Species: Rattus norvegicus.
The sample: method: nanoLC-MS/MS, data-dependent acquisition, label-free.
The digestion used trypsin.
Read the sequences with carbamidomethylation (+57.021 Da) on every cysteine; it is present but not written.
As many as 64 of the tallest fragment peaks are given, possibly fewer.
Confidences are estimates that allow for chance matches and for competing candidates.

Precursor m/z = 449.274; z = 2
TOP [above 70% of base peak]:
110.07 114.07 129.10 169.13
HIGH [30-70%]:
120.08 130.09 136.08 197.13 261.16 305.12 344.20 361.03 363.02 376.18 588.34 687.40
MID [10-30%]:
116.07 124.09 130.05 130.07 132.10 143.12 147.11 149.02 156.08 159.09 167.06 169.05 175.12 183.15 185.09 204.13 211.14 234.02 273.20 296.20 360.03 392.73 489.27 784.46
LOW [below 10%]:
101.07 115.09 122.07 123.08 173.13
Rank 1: LPVVLDGGK (prob. 99%)
Mods: none
Theoretical neutral mass: 896.5331 Da
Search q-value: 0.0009
Protein: Fc gamma binding protein (Fcgbp, A0A8I5ZQD3)
Residues: 997-1005
Assigned peaks: y1-H2O (129.10) | y1-NH3 (130.09) | y1 (147.11) | a2 (183.15) | y2 (204.13) | b2 (211.14) | y3 (261.16) | int(PVV) (296.20) | y4 (376.18) | y8 2+ (392.73) | y5 (489.27) | y6 (588.34) | y7 (687.40) | y8 (784.46)